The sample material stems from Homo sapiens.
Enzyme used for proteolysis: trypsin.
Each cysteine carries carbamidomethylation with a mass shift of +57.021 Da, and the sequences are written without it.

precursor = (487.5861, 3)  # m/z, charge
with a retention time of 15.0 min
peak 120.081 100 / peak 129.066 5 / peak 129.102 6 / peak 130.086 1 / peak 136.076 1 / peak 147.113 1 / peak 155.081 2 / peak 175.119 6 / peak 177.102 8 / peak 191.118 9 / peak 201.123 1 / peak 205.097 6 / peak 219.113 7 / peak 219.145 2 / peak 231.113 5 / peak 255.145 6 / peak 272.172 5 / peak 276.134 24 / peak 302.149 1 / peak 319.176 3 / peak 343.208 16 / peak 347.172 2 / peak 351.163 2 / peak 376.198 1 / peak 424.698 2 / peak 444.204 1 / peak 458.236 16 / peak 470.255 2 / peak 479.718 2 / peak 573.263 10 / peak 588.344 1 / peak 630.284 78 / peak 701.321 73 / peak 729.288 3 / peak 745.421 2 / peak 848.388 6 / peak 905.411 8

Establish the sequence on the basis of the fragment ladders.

With m/z 487.5861 and charge 3+, the precursor has a neutral mass of 1459.736 Da.

y-ion series, C-terminus onward, starting at 19.018 (water plus a proton):
y1 175.119: +156.101 = R
y2 272.172: +97.053 = P
y3 343.208: +71.036 = A
y4 458.236: +115.028 = D
y5 573.263: +115.027 = D
y6 630.284: +57.021 = G
y7 701.321: +71.037 = A
y8 848.388: +147.067 = F
y9 905.411: +57.023 = G
Final y -> MH+: 555.33 = a gap, not read here

From these steps alone: [555.33 Da]GFAGDDAPR.

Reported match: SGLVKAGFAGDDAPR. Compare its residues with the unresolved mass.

Gap 555.33 -> SGLVKA (555.338)
Its calculated mass is 1459.742 Da, and the precursor gives 1459.736.

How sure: almost certain
Assigned peaks: {"Imm-F": 120.081, "AG internal": 129.066, "y1": 175.119, "GF-CO internal": 177.102, "FA-CO internal": 191.118, "GF internal": 205.097, "FA internal": 219.113, "y2-NH3": 255.145, "y2": 272.172, "AGF internal": 276.134, "y3": 343.208, "AGFA internal": 347.172, "y7^2+": 351.163, "y8^2+": 424.698, "y9-H2O^2+": 444.204, "y4": 458.236, "y10-H2O^2+": 479.718, "y5": 573.263, "y6": 630.284, "y7": 701.321, "y8": 848.388, "y9": 905.411}